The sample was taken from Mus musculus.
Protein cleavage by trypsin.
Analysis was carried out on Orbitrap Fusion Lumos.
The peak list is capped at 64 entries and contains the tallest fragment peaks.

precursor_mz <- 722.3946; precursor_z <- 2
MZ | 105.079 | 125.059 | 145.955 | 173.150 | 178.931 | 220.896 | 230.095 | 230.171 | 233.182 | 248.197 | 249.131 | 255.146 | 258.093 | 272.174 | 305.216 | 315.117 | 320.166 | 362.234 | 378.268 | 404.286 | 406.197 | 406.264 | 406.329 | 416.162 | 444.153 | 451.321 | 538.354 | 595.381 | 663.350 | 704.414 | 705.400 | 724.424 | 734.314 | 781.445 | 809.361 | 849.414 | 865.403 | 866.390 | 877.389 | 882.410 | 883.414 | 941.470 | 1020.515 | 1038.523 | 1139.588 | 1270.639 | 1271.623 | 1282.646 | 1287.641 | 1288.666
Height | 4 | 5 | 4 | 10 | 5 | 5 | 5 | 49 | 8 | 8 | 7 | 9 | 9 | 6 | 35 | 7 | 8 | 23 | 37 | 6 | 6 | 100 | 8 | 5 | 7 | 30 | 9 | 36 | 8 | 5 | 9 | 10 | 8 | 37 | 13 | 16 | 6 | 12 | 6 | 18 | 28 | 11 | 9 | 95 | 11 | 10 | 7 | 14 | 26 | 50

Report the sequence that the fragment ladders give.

Converting the precursor at m/z 722.3946 (2+) to neutral mass gives 1442.775 Da.

Beginning at water plus a proton (19.018), read the y ions from the C-terminus:
y1 451.321: +432.303 = K(+304.21)
y2 538.354: +87.033 = S
y3 595.381: +57.027 = G
y4 724.424: +129.043 = E
y5 781.445: +57.021 = G
y6 941.470: +160.025 = C(+57.02)
y7 1038.523: +97.053 = P
Last y -> MH+ (whole peptide): 405.26 = T with the terminal +304.21

b ions: N-terminus first, starting mass one proton (1.007):
b1 406.264: +405.257 = T with the terminal +304.21
b3 663.350: +257.086 = possibly C(+57.02) + P, or E + Q (order not shown)
b 849.414: +186.064 = possibly W, or A + D, or E + G (order not shown)
From the final b ion to the whole peptide (MH+ minus water): 576.36 = residues left unassigned

The matched peptide reads [TMTpro]-TPC[Carbamidomethyl]GEGSK[TMTpro] and has a calculated mass of 1442.768 Da.

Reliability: 0.99
Peak identities:
451.321: y1 +K[TMTpro]
538.354: y2 +S
595.381: y3 +G
724.424: y4 +E
781.445: y5 +G
941.470: y6 +C[Carbamidomethyl]
1038.523: y7 +P
406.264: b1 +[TMTpro]-T
663.350: b3 +PC[Carbamidomethyl]
849.414: b5 +GE
1020.515: y7-H2O
378.268: a1
230.095: int. PC[Carbamidomethyl]-CO
258.093: int. PC[Carbamidomethyl]
315.117: int. PC[Carbamidomethyl]G
305.216: tag ion